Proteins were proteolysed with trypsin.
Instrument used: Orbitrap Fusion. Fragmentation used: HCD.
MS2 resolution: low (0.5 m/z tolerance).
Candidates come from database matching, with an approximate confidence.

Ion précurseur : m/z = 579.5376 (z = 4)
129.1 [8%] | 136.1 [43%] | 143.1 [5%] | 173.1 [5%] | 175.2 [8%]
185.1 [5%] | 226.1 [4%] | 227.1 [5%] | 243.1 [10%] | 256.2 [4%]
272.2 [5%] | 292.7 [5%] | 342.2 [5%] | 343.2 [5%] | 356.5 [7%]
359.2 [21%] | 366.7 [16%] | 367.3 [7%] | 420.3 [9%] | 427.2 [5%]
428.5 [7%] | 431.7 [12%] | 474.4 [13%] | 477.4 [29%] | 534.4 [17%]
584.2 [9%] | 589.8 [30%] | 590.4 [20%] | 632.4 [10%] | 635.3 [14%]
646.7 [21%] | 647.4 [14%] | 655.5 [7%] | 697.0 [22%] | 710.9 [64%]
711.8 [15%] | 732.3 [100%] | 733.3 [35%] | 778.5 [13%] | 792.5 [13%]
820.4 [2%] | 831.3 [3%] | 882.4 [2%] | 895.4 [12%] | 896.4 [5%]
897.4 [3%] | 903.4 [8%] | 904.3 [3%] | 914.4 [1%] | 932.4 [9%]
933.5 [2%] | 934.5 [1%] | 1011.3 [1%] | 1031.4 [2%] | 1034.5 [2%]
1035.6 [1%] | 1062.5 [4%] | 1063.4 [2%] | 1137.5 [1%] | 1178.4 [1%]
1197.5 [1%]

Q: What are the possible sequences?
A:
1) SRDPGAVRNPQNQYPSELMR (99%)

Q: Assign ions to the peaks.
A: 136.1: imm Y; 175.2: y1; 226.1: b2-18; 227.1: b2-17; 292.7: b6^2; 359.2: b3; 366.7: y6^2; 420.3: b8^2; 431.7: b12^3; 474.4: b13^3; 477.4: b9^2; 584.2: b6; 589.8: b11^2; 635.3: y5; 646.7: b12^2; 710.9: b13^2; 732.3: y6; 733.3: y6+i; 792.5: b14^2; 895.4: y7; 896.4: y7+i; 1137.5: y9

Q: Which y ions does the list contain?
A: y1, y5, y6, y7 and y9.

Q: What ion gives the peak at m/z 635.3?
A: m/z 635.3 is labelled y5, which refers to the last 5 residues (SELMR), charge 1+.